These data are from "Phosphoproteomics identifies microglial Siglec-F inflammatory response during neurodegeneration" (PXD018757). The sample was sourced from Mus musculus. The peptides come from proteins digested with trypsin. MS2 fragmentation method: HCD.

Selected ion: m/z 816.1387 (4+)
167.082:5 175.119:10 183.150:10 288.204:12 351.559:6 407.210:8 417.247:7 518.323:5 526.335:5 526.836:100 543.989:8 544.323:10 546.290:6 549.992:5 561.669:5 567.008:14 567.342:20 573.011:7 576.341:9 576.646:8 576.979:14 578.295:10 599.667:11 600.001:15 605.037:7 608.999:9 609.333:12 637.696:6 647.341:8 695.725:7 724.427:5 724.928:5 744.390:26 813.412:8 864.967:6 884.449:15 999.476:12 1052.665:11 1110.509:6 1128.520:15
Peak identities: 175.119 y1, 288.204 y2, 407.210 y7-H3PO4²⁺, 417.247 y3, 526.836 b5-H3PO4²⁺, 546.290 y4, 647.341 y5, 724.427 b9-H3PO4²⁺, 724.928 b9-H3PO4²⁺ 13C, 744.390 y6, 813.412 y7-H3PO4, 884.449 y8-H3PO4, 999.476 y9-H3PO4, 1052.665 b5-H3PO4, 1128.520 y10-H3PO4
Proposed sequence: [+229.1629]-ERPK[+229.1629]T[+79.9663]PPSNLS[+79.9663]PIEDAS[+79.9663]PTEELR 98%
Modifications: a TMT 6/10/11-plex tag on the N-terminus, a TMT 6/10/11-plex tag on K4, phosphorylation on T5, phosphorylation on S11 and phosphorylation on S17
Molecular formula: C125[13C]8H222N33[15N]2O53P3
Monoisotopic mass: 3260.5174 Da
Precursor mass error: +2.5 ppm
Cleavages seen: 6 of 22
Protein match: Protein piccolo (Pclo, Q9QYX7)
Protein positions: 1756-1778
Species: Mus musculus